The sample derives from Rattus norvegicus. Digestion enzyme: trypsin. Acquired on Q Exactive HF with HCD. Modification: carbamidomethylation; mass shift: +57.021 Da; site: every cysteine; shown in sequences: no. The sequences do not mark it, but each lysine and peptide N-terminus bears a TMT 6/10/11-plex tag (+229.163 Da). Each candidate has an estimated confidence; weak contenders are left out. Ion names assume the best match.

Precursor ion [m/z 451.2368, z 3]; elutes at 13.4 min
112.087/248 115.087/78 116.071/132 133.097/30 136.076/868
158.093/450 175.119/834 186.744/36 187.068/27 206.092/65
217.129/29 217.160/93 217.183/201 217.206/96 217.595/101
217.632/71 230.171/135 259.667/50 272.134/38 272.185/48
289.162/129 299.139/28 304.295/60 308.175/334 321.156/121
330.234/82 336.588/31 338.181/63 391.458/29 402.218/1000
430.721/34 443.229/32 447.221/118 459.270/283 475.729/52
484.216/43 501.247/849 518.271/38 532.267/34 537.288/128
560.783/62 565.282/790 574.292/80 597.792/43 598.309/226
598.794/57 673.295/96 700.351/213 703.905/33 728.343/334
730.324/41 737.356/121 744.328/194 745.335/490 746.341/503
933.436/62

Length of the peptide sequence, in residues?
Length: 11 residues.

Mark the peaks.
y1 +R (175.119) | y3 +GG (289.162) | y5 +GI (459.270) | y6 +D (574.292) | y7 +Y (737.356) | b4^2+ (308.175) | b6^2+ +YD (447.221) | b7^2+ +G (475.729) | b8^2+ +I (532.267) | b9^2+ +G (560.783) | y1-NH3 (158.093) | y3-NH3 (272.134) | b4-NH3 (598.309) | b7-NH3 (933.436) | immonium R-NH3 (112.087) | immonium Y (136.076) | cleaved tag (230.171)

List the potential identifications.
GRGDYDGIGGR
Confidence: near certain, 99%

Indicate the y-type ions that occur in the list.
y1, y3, y5, y6 and y7.

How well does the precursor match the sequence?
The calculated m/z equals 451.2354; accordingly, the error equals +3.1 ppm.

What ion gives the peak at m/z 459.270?
You are looking at y5 at m/z 459.270, which corresponds to the last 5 residues (GIGGR), charge 1+.